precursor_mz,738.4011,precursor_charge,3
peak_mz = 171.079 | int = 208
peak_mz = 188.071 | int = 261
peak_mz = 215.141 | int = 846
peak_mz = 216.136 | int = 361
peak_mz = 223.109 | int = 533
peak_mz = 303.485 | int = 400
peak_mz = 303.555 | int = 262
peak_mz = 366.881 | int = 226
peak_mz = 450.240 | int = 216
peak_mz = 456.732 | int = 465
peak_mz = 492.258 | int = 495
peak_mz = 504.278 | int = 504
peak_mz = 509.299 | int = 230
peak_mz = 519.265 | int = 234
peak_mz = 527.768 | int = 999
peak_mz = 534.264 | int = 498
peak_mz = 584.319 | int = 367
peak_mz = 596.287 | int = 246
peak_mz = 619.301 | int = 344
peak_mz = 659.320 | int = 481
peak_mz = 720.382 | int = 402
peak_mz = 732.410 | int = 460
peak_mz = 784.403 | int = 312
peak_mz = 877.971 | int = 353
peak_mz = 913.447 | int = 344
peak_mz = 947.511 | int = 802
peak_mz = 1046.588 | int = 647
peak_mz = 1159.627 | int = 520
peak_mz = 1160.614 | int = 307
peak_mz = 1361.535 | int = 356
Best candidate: SSGVKSTHQAAIVSKIDSRLE (90%)
Modified residues: none | Chemical formula: C93H161N29O33 | Explained intensity: 48% | Cleavages seen: 9 of 20 | Protein: Caldesmon (CALD1, Q05682) | Location: 660-680 | Organism: Homo sapiens | Order taken from the database: S1-K5, S6-H8, S14-I16, S18-E21
Peak annotations: 216.136 = internal KS | 456.732 = b9(2+) | 492.258 = b10(2+) | 504.278 = y4 | 527.768 = b11(2+) | 584.319 = b12(2+) | 619.301 = y5 | 732.410 = parent-18(3+) | 784.403 = b8 | 877.971 = y16(2+) | 947.511 = y8 | 1046.588 = y9

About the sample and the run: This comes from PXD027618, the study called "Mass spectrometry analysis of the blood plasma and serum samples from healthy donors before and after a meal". This one is from Homo sapiens. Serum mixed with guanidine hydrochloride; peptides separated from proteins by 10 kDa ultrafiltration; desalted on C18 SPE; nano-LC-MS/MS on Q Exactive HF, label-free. Recorded for this sample: material: blood serum; clinical group: healthy; extract: endogenous peptides (below 10 kDa ultrafiltrate, C18 desalted). No protease digestion was performed before the peptides were measured. These spectra were measured on Q Exactive HF.